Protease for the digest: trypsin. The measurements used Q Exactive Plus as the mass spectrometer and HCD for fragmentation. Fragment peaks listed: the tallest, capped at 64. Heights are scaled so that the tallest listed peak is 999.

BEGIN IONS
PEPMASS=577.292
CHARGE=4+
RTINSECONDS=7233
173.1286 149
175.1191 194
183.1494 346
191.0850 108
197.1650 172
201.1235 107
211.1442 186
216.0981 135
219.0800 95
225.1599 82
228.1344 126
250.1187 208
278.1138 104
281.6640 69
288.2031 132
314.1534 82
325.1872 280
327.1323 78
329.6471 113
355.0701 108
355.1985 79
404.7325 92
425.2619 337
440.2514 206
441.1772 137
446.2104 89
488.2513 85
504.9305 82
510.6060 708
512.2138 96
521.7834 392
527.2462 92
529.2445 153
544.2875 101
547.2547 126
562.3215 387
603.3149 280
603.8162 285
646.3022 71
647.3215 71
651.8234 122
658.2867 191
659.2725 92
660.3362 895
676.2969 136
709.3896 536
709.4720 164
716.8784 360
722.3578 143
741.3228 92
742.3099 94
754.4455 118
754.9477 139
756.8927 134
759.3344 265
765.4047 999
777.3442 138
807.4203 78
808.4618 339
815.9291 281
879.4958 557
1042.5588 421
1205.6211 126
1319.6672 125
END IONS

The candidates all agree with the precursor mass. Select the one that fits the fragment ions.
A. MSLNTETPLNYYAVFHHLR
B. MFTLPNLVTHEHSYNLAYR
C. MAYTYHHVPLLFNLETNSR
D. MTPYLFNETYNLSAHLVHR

Option A, MSLNTETPLNYYAVFHHLR. b and y ions matched in the spectrum: 27 for A, 1 for B, 2 for C and 1 for D.

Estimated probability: 99%
Marked peaks: y(12)(2+) = 765.4047, y(10)(2+) = 660.3362, y(12)(3+) = 510.6060, y(7) = 879.4958, y(5) = 709.3896, y(8) = 1042.5588, y(8)(2+) = 521.7834, y(4) = 562.3215, y(11)(2+) = 716.8784, internal PL-28 = 183.1494, y(6) = 808.4618, y(3) = 425.2619, y(9)(2+) M+1 = 603.8162, y(13)(2+) = 815.9291, y(9)(2+) = 603.3149, internal PLN = 325.1872, b(7)-18 = 759.3344, internal NY-28 = 250.1187, y(7)(2+) = 440.2514, y(1) = 175.1191, b(6)-18 = 658.2867, internal PL = 211.1442, b(5)-18 = 529.2445, internal SL-28 = 173.1286, b(7) = 777.3442, internal NYY = 441.1772, b(6) = 676.2969, internal NT = 216.0981, y(12)-17(2+) = 756.8927, y(2) = 288.2031, b(5) = 547.2547, y(9) = 1205.6211, internal LN = 228.1344, y(10) = 1319.6672, y(10)-17(2+) = 651.8234, a(2) = 191.0850, internal SL = 201.1235, internal NY = 278.1138, y(13)(3+) = 544.2875, internal NYYA = 512.2138, b(2) = 219.0800, b(6)-17 = 659.2725, y(6)(2+) = 404.7325, b(4) = 446.2104, internal PLNY = 488.2513, b(3)-18 = 314.1534, y(5)(2+) = 355.1985, y(13)-17(2+) = 807.4203, internal YY = 327.1323, y(4)(2+) = 281.6640